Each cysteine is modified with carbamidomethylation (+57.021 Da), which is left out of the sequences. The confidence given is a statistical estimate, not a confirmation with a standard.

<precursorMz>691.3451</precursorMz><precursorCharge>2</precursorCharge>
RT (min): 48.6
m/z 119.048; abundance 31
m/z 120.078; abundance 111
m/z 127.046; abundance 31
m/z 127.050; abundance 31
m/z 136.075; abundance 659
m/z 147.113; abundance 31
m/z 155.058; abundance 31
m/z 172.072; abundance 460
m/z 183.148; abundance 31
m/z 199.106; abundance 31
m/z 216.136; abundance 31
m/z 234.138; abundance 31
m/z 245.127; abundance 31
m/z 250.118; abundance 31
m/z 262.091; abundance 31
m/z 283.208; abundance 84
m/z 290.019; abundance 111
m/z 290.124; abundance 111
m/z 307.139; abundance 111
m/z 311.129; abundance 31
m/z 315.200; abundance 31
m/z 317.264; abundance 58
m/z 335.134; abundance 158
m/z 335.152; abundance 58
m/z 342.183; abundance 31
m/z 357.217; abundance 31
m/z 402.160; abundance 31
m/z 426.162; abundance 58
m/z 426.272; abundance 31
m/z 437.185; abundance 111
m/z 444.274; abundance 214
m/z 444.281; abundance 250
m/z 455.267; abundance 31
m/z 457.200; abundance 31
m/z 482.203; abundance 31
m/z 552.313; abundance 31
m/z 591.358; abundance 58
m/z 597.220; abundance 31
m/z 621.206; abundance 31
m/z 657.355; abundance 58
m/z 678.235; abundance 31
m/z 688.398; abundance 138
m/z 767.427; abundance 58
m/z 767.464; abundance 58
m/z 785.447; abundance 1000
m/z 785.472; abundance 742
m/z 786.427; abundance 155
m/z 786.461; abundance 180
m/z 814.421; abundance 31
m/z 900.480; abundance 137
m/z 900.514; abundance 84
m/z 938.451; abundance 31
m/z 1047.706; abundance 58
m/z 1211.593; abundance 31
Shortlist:
  GNYFDPPFPISK [confident, 99%]
Modified residues: none
Chemical formula: C67H92N14O18
Monoisotopic mass: 1380.6714 Da
Precursor error: +3.1 ppm
Intensity explained: 61%
Residues whose order the peaks leave open: G1-N2, P9-I10
Fragment matches: [(120.078, "immonium F"), (136.075, "immonium Y"), (147.113, "y_1"), (172.072, "b_2"), (216.136, "y_2-H2O"), (234.138, "y_2"), (245.127, "int PF"), (307.139, "a_3"), (335.134, "b_3"), (342.183, "int PPF"), (426.162, "int YFD"), (426.272, "y_4-H2O"), (444.281, "y_4"), (455.267, "int PFPI"), (457.200, "int FDPP"), (482.203, "b_4"), (552.313, "int PPFPI"), (591.358, "y_5"), (597.220, "b_5"), (688.398, "y_6"), (767.427, "y_7-H2O"), (785.447, "y_7"), (786.461, "y_7 13C"), (900.480, "y_8")]

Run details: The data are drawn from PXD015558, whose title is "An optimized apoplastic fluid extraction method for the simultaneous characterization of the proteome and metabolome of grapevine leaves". This sample is of Vitis vinifera origin. Apoplastic fluid from vacuum-infiltrated leaves; proteins precipitated with ammonium acetate in methanol, separated by 1D gel into two fractions, in-gel trypsin digestion; nanoLC425 Eksigent coupled to a TripleTOF 6600, search against NCBI Vitis vinifera. Conditions of this sample: material: leaf apoplastic fluid; extract: apoplastic proteins, methanol/ammonium acetate precipitated, in-gel trypsin digest. Enzyme: trypsin. What were the spectra measured on? TripleTOF 6600.